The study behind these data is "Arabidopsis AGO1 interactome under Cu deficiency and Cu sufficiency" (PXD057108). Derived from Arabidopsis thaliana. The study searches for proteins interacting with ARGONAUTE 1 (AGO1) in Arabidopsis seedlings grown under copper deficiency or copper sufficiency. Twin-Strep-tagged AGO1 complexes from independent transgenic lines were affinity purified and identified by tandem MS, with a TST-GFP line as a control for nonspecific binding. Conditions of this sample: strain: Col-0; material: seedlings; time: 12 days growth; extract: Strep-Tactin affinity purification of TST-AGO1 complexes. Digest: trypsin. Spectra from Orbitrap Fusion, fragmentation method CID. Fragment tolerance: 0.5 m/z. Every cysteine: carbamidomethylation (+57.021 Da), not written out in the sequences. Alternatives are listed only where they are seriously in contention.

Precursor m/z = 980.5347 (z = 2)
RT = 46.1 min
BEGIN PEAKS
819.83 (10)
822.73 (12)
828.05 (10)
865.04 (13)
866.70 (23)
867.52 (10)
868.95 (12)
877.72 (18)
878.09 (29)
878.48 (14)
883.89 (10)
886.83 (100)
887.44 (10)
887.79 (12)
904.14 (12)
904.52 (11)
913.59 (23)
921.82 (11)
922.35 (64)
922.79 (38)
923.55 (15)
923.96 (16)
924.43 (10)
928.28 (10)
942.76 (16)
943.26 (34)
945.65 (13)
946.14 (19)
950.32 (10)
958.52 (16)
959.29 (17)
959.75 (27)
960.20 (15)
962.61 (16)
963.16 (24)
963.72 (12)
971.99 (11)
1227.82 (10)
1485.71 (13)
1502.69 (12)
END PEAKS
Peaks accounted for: 886.83 [b17++], 922.35 [b18++], 1227.82 [b12], 1502.69 [y15]
Top hit: TLKDGITGKEALEQSTVAV
Match confidence: 60%
Alternatives: n/a
Measured neutral mass: 1959.055 Da